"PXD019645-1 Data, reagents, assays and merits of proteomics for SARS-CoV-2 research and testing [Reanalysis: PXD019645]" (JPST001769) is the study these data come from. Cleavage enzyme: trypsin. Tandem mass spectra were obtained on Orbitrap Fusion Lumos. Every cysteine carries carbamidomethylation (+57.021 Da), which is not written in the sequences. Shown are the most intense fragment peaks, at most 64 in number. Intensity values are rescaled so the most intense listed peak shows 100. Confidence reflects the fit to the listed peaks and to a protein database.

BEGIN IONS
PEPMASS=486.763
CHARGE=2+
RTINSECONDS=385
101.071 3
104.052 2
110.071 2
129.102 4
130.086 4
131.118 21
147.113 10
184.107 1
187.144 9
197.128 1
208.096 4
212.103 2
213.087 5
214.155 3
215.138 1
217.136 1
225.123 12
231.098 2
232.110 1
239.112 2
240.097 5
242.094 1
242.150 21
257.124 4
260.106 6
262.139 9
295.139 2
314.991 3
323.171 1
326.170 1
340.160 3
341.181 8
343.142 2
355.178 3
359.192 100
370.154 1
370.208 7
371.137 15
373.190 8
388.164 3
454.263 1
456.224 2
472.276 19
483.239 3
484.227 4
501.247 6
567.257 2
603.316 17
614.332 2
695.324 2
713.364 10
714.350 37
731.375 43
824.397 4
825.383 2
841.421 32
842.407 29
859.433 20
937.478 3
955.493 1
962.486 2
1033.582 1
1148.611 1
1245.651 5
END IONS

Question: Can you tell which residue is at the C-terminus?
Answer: Lysine, K.

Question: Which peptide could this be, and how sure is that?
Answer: IQQMLPDK, 99%

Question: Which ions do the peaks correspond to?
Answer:
101.07	immonium Q
104.05	immonium M
129.10	y1-H2O
130.09	y1-NH3
147.11	y1
213.09	int(PD)
214.16	a2
225.12	b2-NH3
232.11	int(QM-CO)
242.15	b2
257.12	int(QQ)
260.11	int(QM)
262.14	y2
326.17	int(LPD)
341.18	y3-H2O
359.19	y3
370.21	b3
373.19	int(QML)
388.16	int(QQM)
454.26	y4-H2O
472.28	y4
483.24	b4-H2O
501.25	b4
603.32	y5
614.33	b5
713.36	y6-H2O
714.35	y6-NH3
731.38	y6
841.42	y7-H2O
842.41	y7-NH3
859.43	y7

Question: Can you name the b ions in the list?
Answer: b2, b3, b4 and b5.

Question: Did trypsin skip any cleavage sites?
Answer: Zero.

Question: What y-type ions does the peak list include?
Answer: y1, y2, y3, y4, y5, y6 and y7.

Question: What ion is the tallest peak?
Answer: m/z 359.192 is labelled y3, which refers to the last 3 residues (PDK), charge 1+.